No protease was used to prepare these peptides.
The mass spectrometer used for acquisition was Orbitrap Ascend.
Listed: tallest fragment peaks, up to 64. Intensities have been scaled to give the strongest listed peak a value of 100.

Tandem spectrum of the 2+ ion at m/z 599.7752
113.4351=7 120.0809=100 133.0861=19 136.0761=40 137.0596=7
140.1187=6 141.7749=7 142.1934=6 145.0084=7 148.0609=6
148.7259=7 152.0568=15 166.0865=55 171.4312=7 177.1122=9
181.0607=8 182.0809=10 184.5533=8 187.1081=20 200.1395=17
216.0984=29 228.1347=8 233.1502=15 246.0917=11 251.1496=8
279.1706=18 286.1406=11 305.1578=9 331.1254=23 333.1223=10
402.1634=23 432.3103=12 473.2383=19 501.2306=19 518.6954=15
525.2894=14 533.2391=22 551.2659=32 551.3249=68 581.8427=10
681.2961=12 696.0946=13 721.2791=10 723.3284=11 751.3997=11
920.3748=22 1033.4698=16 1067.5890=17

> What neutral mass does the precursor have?
Applying (m/z − 1.00728) × 2 yields 1197.536 Da.

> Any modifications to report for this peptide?
No, nothing to report.

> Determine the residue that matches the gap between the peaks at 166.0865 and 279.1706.
The gap amounts to 113.0841; the matching residue is leucine or isoleucine (L/I) at residue mass 113.0841.

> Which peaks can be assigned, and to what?
166.0865	y1
279.1706	y2
216.0984	b2
331.1254	b3
402.1634	b4
501.2306	b5
920.3748	b9
1033.4698	b10
681.2961	y6-NH3
473.2383	a5
286.1406	internal DAV
333.1223	internal SMN
120.0809	F immonium

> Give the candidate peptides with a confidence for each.
SQDAVSSMNLF - 99%

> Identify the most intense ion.
m/z: 120.0809 | Ion: F immonium | Description: the immonium ion of phenylalanine

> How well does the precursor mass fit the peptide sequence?
Calculated m/z 599.7741 implies an error of +1.9 ppm.

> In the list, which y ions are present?
y1 and y2.

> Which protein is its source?
Poly(U)-binding-splicing factor PUF60 (PUF60, Q9UHX1), residues 280 to 290.